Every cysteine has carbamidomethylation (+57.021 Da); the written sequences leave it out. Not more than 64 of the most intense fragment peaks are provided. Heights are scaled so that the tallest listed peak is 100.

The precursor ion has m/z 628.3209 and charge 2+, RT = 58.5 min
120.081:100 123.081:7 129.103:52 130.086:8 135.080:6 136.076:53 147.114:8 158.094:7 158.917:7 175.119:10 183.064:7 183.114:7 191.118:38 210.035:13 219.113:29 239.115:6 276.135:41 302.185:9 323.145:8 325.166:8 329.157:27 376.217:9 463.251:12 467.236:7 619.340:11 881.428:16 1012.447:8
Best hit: AFGVFDGVSGATK
Probability correct: 0.99
Molecular formula: C57H86N14O18
Share of listed intensity explained: 63%
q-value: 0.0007
Source protein: Protein phosphatase (PTTT1_LOCUS52620, A0A8J9XA82)
Location: 30-42
Peak labels:
120.081	imm F
129.103	y1-H2O+
130.086	y1-NH3+
147.114	y1+
191.118	a2+
219.113	b2+
276.135	b3+
376.217	y4+
463.251	y5+
619.340	y7+
881.428	y9+

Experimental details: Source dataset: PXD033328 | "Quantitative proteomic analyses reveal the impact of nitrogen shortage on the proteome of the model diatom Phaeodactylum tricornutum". The sample material stems from Phaeodactylum tricornutum. Conditions of this sample: strain: Pt1 CCMP2561; material: cells; time: 7 days. Proteins were digested with trypsin. Fragment spectra were generated by HCD and measured on Q Exactive HF.